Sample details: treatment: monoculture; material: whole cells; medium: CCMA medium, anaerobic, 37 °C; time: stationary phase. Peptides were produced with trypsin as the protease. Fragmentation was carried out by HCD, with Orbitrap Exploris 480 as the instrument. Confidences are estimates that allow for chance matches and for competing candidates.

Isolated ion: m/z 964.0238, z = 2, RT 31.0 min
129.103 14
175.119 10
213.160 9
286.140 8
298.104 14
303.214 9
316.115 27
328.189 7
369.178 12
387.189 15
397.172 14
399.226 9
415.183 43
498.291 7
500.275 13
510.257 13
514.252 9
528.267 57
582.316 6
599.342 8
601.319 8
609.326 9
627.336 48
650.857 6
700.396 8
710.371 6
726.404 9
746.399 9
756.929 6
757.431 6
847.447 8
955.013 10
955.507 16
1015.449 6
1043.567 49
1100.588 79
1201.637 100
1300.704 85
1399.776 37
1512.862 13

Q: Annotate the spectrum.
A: y1 = 175.119, VL internal = 213.160, ADV internal = 286.140, b3-H2O = 298.104, y2 = 303.214, b3 = 316.115, DVL internal = 328.189, a4 = 387.189, b4-H2O = 397.172, ADVL internal = 399.226, b4 = 415.183, a5 = 500.275, b5-H2O = 510.257, b5 = 528.267, a6 = 599.342, y11 2+ = 601.319, b6-H2O = 609.326, b6 = 627.336, y12 2+ = 650.857, y13 2+ = 700.396, b7 = 726.404, y6 = 746.399, y14 2+ = 756.929, y14 2+ 13C = 757.431, y7 = 847.447, precursor-H2O 2+ = 955.013, precursor-NH3 2+ = 955.507, y9 = 1043.567, y10 = 1100.588, y11 = 1201.637, y12 = 1300.704, y13 = 1399.776, y14 = 1512.862

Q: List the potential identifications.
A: EADVLVVTGPVTGAWEKR 0.99

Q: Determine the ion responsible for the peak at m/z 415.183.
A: m/z 415.183 is labelled b4, which refers to the first 4 residues (EADV), charge 1+.

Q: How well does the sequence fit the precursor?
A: We calculate m/z 964.0178, so the error is +6.2 ppm.